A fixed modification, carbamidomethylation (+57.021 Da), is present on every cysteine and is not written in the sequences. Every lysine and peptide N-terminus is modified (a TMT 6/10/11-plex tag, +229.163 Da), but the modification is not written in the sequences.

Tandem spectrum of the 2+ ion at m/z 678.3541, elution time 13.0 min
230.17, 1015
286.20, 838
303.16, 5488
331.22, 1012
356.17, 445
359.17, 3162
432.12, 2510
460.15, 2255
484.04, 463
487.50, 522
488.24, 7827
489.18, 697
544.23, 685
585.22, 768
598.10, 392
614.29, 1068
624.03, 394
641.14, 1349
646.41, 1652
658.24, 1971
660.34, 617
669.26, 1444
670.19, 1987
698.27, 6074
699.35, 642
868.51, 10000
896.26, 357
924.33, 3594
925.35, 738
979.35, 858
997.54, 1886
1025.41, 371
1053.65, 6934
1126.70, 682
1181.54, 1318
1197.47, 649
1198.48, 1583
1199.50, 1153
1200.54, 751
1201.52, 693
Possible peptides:
- EEPLPEEQR [confident, 99%]
Modifications: only the fixed ones | Calculated monoisotopic mass: 1354.6931 Da | Explained intensity: 81% | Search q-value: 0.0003 | Protein's organism: Homo sapiens | Observed mass: 1354.694 Da | Order not shown by the fragments: P5-E6
Interpreted peaks: 286.20 is y_2-NH3 | 303.16 is y_2 | 331.22 is a_1 | 359.17 is b_1 | 432.12 is y_3 | 460.15 is a_2 | 488.24 is b_2 | 489.18 is b_2 13C | 544.23 is y_4-NH3 | 585.22 is b_3 | 641.14 is y_5-NH3 | 658.24 is y_5 | 669.26 is parent-H2O²⁺ | 698.27 is b_4 | 699.35 is b_4 13C | 868.51 is y_7 | 924.33 is b_6 | 925.35 is b_6 13C | 979.35 is y_8-H2O | 997.54 is y_8 | 1025.41 is a_7 | 1053.65 is b_7 | 1181.54 is b_8

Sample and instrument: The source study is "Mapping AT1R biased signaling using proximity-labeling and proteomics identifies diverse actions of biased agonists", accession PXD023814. Sample source (organism): Homo sapiens. Sample details: material: cells (streptavidin-enriched proximity-labeled proteins); genotype: doxycycline-inducible AT1R-APEX overexpression; extract: biotin-streptavidin enrichment; method: TMT multiplexed labeling, Orbitrap. Proteolysis was carried out with trypsin. Precursors were fragmented using CID. MS2 resolution: low (0.5 m/z tolerance).